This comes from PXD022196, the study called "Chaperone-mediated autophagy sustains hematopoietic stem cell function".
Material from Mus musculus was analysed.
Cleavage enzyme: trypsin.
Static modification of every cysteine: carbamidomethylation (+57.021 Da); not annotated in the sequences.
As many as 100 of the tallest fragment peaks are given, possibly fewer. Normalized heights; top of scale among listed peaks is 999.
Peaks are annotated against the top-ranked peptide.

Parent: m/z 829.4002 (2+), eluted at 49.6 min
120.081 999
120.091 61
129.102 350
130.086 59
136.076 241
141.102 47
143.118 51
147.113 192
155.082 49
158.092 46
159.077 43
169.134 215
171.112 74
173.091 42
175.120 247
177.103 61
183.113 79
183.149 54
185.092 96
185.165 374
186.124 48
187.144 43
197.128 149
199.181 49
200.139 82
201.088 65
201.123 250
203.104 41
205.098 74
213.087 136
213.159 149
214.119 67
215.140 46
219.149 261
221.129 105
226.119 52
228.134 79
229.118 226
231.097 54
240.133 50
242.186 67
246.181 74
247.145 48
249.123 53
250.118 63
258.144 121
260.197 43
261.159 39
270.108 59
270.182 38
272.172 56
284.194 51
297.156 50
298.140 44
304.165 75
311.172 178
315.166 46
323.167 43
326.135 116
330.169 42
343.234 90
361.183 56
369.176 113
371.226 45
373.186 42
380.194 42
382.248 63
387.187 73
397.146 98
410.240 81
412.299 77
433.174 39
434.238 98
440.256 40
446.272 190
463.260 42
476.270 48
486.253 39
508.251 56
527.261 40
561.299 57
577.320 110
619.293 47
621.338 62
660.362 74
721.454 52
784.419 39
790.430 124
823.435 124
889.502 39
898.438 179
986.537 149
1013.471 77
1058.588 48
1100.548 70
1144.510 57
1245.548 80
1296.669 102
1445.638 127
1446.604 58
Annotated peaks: y1+ = 175.12 | y2+ = 304.17 | y3+ = 361.18 | y4+ = 508.25 | y5+ = 621.34 | y7+ = 898.44 | y8+ = 1013.47 | y9+ = 1144.51 | y10+ = 1245.55 | y12+ = 1445.64 | b2+ = 213.16 | b3+ = 284.19 | y1-NH3+ = 158.09 | a2+ = 185.17 | AETM internal = 433.17 | immonium F = 120.08 | immonium Y = 136.08
Leading candidate: IVAETMDNYLFGER
Probability correct: 0.99
Close rivals: none close
Calculated mass: 1656.7818 Da | Error: +2.5 ppm | Share of listed intensity explained: 30% | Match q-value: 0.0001 | From protein: MKI67 FHA domain-interacting nucleolar phosphoprotein (Nifk, Q91VE6) | Species: Mus musculus | Order taken from the database: I1-V2, N8-Y9